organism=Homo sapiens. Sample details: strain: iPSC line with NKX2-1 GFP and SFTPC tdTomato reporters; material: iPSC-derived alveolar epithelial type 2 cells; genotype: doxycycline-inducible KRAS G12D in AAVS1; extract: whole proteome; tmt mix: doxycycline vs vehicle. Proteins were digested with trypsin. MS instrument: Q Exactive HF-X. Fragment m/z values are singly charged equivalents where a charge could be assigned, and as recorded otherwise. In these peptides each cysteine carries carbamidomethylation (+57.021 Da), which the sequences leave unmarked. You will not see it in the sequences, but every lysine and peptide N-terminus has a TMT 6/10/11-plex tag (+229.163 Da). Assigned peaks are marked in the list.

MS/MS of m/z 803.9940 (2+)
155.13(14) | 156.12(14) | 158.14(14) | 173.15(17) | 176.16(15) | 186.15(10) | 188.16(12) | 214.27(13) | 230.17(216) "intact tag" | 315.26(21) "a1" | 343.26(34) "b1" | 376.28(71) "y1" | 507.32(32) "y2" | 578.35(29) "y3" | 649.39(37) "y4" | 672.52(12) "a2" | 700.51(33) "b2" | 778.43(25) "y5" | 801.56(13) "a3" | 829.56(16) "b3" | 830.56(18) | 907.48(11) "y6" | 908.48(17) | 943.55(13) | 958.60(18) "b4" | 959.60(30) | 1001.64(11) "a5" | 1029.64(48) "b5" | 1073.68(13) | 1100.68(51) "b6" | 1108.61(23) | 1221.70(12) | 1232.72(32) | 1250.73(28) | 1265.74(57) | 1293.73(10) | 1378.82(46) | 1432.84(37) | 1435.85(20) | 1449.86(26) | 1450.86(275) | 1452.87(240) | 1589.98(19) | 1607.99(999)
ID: LKEEAAMK (firm, 99%)
PTMs: only the fixed ones
Calculated mass: 1605.9732 Da
Precursor mass error: +0.1 ppm
Bond coverage: 7 of 7
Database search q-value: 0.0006
Organism: Homo sapiens
Observed mass: 1605.973 Da
Order not fixed by the main ion series: none